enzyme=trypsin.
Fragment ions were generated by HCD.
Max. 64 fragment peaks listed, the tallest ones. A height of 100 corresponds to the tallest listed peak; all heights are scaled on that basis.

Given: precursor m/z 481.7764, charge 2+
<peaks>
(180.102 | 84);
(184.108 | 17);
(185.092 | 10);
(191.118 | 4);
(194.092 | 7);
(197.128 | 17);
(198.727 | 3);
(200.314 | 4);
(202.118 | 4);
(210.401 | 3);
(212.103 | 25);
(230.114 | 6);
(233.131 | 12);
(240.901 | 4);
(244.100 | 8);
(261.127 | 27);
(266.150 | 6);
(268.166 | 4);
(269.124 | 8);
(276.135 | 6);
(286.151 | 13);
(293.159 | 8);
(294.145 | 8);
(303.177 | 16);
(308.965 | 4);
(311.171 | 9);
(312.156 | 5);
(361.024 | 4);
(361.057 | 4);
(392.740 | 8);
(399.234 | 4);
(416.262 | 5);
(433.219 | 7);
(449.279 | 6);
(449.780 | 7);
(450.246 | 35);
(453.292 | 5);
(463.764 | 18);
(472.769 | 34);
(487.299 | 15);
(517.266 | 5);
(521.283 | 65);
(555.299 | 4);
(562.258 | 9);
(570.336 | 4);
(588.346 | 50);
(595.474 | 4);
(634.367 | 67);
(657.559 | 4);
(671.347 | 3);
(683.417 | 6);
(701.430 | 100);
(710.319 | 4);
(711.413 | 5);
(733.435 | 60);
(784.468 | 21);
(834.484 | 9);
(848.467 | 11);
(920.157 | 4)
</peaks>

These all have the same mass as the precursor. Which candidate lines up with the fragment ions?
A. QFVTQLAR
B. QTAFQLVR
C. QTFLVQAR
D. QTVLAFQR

QTVLAFQR (D).

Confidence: 0.99
Peak annotations:
202.12: a_2
212.10: b_2-H2O
230.11: b_2
286.15: y_2-NH3
303.18: y_2
311.17: b_3-H2O
312.16: b_3-NH3
433.22: y_3-NH3
450.25: y_3
472.77: precursor-H2O^2
521.28: y_4
634.37: y_5
733.44: y_6
834.48: y_7
Likely interfering peptide: IM[+15.9949]LTAIQR, charge 2, m/z 481.28; its peaks: b_2 261.13, y_3 416.26, y_4 487.30, y_5 588.35, y_6 701.43, y_7 848.47